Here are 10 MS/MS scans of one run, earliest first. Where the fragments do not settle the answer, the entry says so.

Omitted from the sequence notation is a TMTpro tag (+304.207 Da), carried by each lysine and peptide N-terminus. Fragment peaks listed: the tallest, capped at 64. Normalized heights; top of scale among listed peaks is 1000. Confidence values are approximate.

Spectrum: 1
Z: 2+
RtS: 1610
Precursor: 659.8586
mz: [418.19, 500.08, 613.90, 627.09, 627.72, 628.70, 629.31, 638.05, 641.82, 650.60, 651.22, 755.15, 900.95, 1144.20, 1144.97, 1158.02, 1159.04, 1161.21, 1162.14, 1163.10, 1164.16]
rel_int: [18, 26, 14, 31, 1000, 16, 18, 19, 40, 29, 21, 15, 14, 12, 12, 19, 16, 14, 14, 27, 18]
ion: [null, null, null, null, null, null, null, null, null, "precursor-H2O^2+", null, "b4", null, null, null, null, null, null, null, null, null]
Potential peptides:
* IAHEM(ox)IER (high)

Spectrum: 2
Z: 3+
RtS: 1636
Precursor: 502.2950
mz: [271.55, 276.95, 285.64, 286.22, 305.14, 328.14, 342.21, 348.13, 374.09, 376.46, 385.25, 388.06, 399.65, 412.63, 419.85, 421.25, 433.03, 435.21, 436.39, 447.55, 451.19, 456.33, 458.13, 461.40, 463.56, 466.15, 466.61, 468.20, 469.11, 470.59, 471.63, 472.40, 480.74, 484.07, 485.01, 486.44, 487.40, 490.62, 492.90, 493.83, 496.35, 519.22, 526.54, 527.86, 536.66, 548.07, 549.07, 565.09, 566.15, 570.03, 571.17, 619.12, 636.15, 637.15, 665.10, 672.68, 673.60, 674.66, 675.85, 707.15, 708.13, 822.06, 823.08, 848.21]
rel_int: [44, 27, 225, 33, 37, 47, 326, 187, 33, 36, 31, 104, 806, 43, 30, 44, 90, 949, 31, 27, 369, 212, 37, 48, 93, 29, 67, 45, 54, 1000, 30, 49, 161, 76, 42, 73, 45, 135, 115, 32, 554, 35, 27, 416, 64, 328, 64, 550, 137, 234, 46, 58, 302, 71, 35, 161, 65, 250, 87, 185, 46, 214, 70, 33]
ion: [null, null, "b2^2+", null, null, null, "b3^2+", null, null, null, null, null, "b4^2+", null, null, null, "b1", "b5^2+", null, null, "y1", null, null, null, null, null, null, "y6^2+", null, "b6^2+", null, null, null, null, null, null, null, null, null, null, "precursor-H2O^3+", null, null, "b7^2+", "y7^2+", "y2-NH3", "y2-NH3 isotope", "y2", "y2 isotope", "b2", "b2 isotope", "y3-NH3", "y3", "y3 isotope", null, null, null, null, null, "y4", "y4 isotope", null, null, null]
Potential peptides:
* QHLDAANK (very high)

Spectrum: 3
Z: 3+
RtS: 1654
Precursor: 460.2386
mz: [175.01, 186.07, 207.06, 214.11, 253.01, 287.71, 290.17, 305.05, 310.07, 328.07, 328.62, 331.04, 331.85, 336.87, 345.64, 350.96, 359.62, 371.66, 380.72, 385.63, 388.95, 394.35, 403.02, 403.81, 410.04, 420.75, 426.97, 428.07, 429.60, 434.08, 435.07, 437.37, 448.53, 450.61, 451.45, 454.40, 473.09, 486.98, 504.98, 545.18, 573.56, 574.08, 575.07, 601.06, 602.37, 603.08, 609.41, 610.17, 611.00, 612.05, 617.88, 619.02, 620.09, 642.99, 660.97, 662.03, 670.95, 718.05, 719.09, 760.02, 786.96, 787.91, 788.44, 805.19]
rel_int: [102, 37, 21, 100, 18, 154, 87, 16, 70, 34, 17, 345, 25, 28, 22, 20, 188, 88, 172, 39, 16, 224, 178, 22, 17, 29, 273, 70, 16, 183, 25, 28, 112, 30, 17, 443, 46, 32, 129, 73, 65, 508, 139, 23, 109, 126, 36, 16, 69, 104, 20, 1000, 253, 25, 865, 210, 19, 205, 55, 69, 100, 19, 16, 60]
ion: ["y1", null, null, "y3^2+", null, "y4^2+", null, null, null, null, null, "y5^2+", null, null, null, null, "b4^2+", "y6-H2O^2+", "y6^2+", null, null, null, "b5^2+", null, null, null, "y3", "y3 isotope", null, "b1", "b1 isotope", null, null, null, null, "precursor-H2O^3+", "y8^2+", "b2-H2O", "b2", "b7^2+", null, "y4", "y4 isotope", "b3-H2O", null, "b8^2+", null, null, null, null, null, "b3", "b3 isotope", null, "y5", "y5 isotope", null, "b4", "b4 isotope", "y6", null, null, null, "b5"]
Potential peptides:
* EANVSFHDR (very high)

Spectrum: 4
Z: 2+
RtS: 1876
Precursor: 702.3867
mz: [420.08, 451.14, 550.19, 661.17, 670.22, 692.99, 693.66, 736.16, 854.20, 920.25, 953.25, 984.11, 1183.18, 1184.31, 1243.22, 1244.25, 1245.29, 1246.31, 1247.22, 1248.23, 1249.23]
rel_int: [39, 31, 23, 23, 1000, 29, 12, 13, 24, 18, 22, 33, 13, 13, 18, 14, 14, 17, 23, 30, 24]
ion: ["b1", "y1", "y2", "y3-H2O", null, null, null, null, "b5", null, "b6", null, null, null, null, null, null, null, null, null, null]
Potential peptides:
* DTM(ox)GEVK (high)

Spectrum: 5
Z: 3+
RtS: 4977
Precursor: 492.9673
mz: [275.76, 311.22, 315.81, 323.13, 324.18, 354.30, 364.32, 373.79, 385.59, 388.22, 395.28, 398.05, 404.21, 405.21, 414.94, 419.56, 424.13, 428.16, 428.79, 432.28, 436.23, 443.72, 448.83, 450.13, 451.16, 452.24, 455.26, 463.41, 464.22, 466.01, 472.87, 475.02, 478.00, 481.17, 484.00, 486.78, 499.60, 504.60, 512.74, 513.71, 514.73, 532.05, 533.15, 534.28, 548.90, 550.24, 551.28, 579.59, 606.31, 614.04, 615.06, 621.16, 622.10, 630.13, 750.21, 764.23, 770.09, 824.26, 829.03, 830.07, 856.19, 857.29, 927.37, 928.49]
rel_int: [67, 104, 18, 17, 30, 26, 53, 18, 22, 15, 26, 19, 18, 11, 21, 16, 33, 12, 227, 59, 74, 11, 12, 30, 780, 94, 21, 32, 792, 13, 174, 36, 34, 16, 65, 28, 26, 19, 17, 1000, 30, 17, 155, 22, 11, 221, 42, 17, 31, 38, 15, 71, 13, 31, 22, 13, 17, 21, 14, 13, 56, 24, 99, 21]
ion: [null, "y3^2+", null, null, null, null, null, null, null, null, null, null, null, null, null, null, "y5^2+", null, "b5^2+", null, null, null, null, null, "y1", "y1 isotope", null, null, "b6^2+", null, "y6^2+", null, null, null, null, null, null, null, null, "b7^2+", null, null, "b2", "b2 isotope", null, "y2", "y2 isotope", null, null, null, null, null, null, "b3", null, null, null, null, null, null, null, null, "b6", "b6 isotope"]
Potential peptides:
* VEPPEAVK (very high)

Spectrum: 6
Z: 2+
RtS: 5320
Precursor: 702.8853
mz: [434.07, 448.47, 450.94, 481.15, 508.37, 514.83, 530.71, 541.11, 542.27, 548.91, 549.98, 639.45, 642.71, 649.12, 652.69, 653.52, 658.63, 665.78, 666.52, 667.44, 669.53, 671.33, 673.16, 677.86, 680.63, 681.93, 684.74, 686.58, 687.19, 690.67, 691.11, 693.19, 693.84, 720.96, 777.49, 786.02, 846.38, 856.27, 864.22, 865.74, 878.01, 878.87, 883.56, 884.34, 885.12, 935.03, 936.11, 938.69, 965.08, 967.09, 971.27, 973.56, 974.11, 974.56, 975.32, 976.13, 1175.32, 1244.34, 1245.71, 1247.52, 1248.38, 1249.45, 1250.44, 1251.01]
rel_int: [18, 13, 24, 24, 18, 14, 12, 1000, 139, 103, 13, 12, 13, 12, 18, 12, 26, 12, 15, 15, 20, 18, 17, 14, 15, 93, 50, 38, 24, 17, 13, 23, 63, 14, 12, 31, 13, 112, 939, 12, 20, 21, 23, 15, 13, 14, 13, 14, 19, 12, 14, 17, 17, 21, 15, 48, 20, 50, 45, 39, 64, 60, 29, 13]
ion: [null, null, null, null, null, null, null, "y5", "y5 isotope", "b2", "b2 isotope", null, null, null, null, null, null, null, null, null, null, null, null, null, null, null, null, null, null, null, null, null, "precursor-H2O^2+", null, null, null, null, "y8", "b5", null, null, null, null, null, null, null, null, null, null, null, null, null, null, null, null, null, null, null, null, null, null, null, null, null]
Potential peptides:
* EDSLDPVIGR (moderate)

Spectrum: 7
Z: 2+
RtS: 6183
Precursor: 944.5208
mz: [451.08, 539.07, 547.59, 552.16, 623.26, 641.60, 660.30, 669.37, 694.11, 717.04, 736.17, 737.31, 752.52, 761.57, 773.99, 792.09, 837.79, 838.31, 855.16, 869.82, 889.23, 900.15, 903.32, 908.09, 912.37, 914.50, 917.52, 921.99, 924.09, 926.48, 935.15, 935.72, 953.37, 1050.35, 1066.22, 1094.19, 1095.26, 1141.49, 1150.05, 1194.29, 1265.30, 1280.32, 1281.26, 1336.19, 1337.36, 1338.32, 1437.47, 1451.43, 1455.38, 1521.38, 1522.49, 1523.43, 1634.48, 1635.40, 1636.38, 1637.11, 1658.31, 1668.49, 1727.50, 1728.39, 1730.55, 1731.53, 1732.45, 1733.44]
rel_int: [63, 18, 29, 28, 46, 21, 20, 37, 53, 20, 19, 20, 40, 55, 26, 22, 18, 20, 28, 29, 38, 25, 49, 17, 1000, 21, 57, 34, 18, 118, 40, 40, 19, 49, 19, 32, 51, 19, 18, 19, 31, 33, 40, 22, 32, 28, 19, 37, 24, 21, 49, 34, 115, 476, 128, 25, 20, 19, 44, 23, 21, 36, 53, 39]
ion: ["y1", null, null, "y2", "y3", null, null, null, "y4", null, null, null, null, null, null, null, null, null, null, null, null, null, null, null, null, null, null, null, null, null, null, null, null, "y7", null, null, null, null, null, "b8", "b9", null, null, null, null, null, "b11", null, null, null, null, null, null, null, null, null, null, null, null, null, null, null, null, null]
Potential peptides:
* AM(ox)SLDDLQAATK (high)

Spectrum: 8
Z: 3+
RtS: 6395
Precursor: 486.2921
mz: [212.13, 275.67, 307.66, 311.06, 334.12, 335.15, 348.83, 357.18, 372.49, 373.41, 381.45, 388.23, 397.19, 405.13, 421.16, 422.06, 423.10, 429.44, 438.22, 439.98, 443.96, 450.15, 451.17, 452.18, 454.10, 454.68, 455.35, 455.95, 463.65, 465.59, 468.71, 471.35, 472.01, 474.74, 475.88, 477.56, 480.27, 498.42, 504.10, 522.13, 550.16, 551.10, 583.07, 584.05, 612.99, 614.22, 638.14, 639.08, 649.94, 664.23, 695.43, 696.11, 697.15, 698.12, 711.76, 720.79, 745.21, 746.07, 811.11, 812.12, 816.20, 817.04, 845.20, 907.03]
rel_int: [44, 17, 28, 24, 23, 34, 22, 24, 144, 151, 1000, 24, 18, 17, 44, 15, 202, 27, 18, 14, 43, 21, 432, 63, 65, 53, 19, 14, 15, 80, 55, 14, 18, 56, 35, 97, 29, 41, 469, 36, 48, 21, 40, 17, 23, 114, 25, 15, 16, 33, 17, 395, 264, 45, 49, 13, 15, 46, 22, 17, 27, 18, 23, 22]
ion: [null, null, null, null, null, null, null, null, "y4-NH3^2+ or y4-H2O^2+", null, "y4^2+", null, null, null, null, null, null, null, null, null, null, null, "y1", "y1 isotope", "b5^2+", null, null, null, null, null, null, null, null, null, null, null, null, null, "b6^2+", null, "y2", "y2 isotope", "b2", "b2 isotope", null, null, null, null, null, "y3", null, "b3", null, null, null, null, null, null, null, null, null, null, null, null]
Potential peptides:
* DYLPNVK (high)

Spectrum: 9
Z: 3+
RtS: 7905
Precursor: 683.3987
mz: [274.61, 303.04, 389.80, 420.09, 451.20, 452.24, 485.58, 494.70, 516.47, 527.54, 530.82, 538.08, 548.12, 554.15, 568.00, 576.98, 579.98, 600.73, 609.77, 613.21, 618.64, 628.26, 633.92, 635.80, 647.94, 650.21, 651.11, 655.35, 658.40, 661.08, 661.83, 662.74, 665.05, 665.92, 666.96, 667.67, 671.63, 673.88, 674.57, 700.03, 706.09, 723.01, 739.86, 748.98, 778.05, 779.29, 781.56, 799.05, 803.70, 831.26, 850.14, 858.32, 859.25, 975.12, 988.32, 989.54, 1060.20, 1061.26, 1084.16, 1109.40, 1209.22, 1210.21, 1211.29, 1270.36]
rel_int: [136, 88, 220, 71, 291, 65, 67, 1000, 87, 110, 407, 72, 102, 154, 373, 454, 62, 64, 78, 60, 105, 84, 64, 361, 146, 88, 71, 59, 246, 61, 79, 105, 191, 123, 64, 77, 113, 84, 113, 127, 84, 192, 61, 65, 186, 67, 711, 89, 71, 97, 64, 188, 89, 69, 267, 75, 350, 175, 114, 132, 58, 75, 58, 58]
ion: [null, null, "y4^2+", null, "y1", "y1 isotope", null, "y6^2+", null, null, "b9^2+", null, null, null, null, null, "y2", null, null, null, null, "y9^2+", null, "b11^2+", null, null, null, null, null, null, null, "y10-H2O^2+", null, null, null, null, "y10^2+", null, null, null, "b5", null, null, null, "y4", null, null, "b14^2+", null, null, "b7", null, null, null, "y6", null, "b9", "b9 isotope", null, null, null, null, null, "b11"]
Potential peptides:
* SGASVSGPIPLPTEK (high)

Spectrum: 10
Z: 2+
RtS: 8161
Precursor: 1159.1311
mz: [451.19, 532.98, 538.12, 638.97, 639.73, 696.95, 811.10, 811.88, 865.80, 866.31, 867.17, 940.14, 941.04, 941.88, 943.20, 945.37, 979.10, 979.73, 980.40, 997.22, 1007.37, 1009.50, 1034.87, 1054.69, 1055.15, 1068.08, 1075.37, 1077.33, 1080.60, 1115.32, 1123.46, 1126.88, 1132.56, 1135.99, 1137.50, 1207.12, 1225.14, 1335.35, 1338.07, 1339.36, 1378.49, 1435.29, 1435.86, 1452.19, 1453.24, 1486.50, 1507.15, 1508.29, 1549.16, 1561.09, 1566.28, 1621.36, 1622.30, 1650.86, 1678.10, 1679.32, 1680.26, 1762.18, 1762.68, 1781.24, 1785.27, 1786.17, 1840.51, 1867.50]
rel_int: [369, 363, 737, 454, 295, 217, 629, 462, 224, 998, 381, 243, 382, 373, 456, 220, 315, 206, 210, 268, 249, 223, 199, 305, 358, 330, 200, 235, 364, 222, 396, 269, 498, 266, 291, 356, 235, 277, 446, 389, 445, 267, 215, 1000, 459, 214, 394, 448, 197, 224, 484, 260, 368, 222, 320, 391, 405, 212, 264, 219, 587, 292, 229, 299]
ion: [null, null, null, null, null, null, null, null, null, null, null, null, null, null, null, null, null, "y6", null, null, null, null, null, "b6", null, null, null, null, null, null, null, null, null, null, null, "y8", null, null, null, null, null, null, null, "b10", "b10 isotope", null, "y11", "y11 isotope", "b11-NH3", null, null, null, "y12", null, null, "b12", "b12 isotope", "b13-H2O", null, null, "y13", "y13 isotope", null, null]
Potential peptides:
* EVYDENGNIINLTSK (very high)

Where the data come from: This sample is of Bacillus phage SPO1 origin. Sample details: material: phage-infected cell lysate; extract: soluble protein after heat treatment (PISA); multiplexed conditions: buffer control, 3′3′-cGAMP 200 µM, 3′3′-cGG 200 µM; heat gradient 48–58 °C. Cleaved with trypsin. MS2 spectra: CID, acquired on Orbitrap Eclipse. Expect fragment mass errors of up to 0.5 m/z.